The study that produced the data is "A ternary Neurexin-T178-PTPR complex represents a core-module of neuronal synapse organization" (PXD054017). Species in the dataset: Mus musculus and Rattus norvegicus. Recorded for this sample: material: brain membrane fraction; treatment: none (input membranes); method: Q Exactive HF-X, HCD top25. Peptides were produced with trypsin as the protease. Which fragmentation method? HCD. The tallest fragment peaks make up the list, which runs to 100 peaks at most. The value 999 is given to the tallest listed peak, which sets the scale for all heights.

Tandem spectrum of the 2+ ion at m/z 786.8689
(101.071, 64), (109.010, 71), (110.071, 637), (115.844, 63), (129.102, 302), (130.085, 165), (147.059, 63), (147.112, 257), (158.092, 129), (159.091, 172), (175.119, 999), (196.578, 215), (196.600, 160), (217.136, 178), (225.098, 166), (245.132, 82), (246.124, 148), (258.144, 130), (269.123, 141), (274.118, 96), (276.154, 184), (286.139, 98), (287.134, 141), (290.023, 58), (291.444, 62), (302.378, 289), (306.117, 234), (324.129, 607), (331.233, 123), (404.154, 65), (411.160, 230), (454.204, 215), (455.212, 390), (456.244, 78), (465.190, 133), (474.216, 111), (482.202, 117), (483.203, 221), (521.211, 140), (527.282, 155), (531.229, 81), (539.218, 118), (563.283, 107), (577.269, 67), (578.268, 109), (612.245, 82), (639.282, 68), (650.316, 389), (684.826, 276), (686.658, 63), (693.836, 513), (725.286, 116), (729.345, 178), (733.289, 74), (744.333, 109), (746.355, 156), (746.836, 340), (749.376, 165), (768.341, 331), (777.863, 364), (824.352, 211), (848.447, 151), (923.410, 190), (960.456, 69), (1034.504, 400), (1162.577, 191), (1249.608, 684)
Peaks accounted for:
- 147.112: y1 +K
- 276.154: y2 +E
- 563.283: y4 +C(+71.04)L
- 650.316: y5 +S
- 749.376: y6 +V
- 848.447: y7 +V
- 1034.504: y9 +GE
- 1162.577: y10 +Q
- 1249.608: y11 +S
- 693.836: y12^2+ +H
- 729.345: y13^2+ +A
- 324.129: b3 +DAH
- 411.160: b4 +S
- 539.218: b5 +Q
- 725.286: b7 +GE
- 824.352: b8 +V
- 923.410: b9 +V
- 129.102: y1-18
- 130.085: y1-17
- 258.144: y2-18
- 960.456: y8-17
- 684.826: y12-18^2+
- 306.117: b3-18
- 521.211: b5-18
- 777.863: p-18^2+
- 225.098: int HS
- 286.139: int GEV
- 101.071: imm Q
- 110.071: imm H
Interpretation: DAHSQGEVVSC(+71.04)LEK - 0.75